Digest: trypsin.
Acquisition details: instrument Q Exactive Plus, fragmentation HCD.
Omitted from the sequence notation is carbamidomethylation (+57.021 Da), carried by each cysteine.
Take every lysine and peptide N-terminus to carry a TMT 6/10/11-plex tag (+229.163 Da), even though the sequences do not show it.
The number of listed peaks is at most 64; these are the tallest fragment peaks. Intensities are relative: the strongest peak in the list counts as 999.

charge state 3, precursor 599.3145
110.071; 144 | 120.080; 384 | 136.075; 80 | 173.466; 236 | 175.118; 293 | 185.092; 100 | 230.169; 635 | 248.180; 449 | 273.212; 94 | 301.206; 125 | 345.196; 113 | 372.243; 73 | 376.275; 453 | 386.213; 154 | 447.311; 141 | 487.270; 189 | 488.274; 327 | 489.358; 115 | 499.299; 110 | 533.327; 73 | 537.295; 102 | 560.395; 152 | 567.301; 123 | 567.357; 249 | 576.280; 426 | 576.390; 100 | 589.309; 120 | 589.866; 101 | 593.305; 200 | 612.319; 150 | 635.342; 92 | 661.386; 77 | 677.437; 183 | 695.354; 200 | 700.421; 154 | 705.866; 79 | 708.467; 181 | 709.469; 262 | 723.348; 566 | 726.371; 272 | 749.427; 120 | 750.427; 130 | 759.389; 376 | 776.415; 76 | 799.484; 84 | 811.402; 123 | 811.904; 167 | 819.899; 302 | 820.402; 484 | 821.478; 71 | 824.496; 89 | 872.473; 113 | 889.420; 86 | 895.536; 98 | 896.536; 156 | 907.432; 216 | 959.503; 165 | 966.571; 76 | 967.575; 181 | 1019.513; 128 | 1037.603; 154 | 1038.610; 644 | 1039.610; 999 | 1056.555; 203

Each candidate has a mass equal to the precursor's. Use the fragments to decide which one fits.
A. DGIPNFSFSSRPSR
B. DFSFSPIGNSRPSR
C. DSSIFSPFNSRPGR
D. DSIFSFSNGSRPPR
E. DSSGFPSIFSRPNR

E, DSSGFPSIFSRPNR.

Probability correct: 99%
Marked peaks: immonium F = 120.08; y1 = 175.12; cleaved tag = 230.17; b1 = 345.20; y3 = 386.21; y9^2+ = 537.30; b4 = 576.28; precursor-H2O^3+ = 593.31; y5-NH3 = 612.32; a5 = 695.35; b11^2+ = 705.87; b5 = 723.35; y13^2+ = 726.37; y6-NH3 = 759.39; y6 = 776.42; b13^2+ = 811.40; b13^2+ 13C = 811.90; b6 = 820.40; y7-NH3 = 872.47; b7-H2O = 889.42; b7 = 907.43; y8-NH3 = 959.50; y9-NH3 = 1056.56